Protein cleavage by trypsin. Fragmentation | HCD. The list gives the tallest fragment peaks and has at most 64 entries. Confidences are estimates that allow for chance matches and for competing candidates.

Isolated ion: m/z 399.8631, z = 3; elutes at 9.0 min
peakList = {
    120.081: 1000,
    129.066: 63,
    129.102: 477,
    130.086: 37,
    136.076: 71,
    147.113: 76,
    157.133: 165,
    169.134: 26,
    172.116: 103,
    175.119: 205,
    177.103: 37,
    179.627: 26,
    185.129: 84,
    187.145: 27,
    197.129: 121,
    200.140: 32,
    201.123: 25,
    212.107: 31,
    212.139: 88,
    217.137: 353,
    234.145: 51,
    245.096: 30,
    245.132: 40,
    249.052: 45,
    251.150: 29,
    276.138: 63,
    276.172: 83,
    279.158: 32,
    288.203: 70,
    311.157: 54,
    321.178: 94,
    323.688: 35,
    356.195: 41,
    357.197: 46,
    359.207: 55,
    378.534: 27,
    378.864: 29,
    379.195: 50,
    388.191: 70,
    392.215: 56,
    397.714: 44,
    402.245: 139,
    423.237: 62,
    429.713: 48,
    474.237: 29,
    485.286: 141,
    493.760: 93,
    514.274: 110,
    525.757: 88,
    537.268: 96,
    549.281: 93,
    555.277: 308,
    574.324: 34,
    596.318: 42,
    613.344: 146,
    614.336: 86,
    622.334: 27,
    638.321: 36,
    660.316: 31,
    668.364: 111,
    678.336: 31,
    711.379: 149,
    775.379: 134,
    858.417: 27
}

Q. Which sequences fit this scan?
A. FKM[Oxidation]PEM[Oxidation]NIR - very high, 99%

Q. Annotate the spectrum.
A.
mz,ion
120.081,imm(F)
175.119,y1
711.379,y6-CH4SO
485.286,y4-CH4SO
402.245,y3
775.379,y6
493.760,y8-CH4SO²⁺
549.281,y4
525.757,y8²⁺
276.172,b2
288.203,y2
388.191,y6²⁺
359.207,b3-CH4SO
356.195,y6-CH4SO²⁺
212.107,b3²⁺
660.316,y5-H2O
858.417,y7-CH4SO
378.534,parent-CH4SO³⁺

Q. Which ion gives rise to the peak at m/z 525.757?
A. The identity of the m/z 525.757 peak is y8²⁺: the last 8 residues (KMPEMNIR), charge 2+.

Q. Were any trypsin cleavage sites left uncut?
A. missed=1; after K2.